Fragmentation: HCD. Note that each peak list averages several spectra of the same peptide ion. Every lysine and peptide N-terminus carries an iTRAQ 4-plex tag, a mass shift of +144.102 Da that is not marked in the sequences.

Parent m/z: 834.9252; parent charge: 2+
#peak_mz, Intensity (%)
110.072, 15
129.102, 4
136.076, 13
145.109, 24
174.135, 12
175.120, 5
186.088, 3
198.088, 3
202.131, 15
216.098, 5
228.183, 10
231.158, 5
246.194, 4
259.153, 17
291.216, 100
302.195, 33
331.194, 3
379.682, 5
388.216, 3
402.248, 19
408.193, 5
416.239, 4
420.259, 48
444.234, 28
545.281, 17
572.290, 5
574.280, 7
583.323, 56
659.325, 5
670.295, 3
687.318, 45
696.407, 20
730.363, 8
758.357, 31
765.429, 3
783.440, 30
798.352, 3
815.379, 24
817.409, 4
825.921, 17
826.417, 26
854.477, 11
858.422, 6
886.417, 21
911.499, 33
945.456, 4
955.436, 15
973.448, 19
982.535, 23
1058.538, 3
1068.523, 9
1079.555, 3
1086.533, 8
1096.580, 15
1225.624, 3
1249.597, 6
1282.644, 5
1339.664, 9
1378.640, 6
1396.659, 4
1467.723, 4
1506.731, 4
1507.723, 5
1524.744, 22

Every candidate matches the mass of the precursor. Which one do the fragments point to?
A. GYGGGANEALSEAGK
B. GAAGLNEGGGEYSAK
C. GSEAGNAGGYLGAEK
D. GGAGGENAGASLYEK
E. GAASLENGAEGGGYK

Option: D; peptide: GGAGGENAGASLYEK. b and y ions matched to peaks: 4 for A, 5 for B, 6 for C, 24 for D and 5 for E.

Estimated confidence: 99%
Assignments:
m/z 136.076: immonium Y
m/z 145.109: intact tag
m/z 174.135: a1
m/z 186.088: int. NA
m/z 198.088: int. GAS-H2O
m/z 202.131: b1
m/z 216.098: int. GAS
m/z 231.158: a2
m/z 259.153: b2
m/z 291.216: y1
m/z 302.195: a3
m/z 402.248: y2-H2O
m/z 416.239: a5
m/z 420.259: y2
m/z 444.234: b5
m/z 583.323: y3
m/z 659.325: a7
m/z 670.295: b7-NH3
m/z 687.318: b7
m/z 696.407: y4
m/z 730.363: a8
m/z 758.357: b8
m/z 765.429: y5-H2O
m/z 783.440: y5
m/z 798.352: b9-NH3
m/z 815.379: b9
m/z 825.921: precursor-H2O 2+
m/z 826.417: precursor-NH3 2+
m/z 854.477: y6
m/z 858.422: a10
m/z 886.417: b10
m/z 911.499: y7
m/z 945.456: a11
m/z 955.436: b11-H2O
m/z 973.448: b11
m/z 982.535: y8
m/z 1058.538: a12
m/z 1068.523: b12-H2O
m/z 1079.555: y9-NH3
m/z 1086.533: b12
m/z 1096.580: y9
m/z 1225.624: y10
m/z 1249.597: b13
m/z 1282.644: y11
m/z 1339.664: y12
m/z 1378.640: b14
m/z 1467.723: y14